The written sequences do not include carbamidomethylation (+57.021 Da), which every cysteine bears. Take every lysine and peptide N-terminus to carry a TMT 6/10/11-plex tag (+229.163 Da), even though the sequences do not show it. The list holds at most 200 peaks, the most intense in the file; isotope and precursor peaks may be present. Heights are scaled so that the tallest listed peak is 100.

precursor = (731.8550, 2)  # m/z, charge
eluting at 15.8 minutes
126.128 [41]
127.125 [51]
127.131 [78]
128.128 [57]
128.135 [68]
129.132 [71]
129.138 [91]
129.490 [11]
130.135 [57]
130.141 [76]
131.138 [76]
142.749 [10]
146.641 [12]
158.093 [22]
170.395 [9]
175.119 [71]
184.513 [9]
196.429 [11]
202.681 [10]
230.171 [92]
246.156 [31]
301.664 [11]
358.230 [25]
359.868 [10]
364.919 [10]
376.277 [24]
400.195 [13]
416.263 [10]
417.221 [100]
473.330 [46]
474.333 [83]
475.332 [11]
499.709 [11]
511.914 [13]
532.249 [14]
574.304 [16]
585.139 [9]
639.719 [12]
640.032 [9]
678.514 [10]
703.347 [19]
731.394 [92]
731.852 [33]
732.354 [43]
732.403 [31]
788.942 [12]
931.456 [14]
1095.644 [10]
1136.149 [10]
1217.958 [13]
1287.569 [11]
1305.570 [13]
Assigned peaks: {"175.119": "y1 +R", "246.156": "y2 +A", "417.221": "y5 +GGG", "532.249": "y6 +D", "358.230": "b1 +Q", "574.304": "b3 +SE", "703.347": "b4 +E", "931.456": "b6 +VE", "158.093": "y1-NH3", "400.195": "y5-NH3", "731.852": "precursor^2+", "230.171": "intact tag", "126.128": "reporter", "127.125": "reporter", "127.131": "reporter", "128.128": "reporter", "128.135": "reporter", "129.132": "reporter", "129.138": "reporter", "130.135": "reporter", "130.141": "reporter", "131.138": "reporter", "732.354": "precursor^2+ isotope"}
Top candidate: QSEEVEDGGGAR - 0.99
Mods: only the fixed ones | Molecular formula: C55[13C]4H96N17[15N]O25 | Matched intensity: 68% | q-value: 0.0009 | Species: Mus musculus | Observed mass: 1461.695 Da | Residues whose order the peaks leave open: S2-E3, V5-E6

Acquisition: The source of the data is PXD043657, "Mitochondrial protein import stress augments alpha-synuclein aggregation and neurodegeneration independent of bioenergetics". The sample is from Mus musculus. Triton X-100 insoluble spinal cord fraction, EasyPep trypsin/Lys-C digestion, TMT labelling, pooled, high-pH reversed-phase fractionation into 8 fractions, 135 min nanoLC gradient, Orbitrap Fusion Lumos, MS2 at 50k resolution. Sample conditions: material: spinal cord, Triton X-100 insoluble fraction; extract: 0.5% Triton X-100 insoluble fraction. The protein sample was treated with trypsin for digestion. The experiment used Orbitrap Fusion Lumos as its mass spectrometer.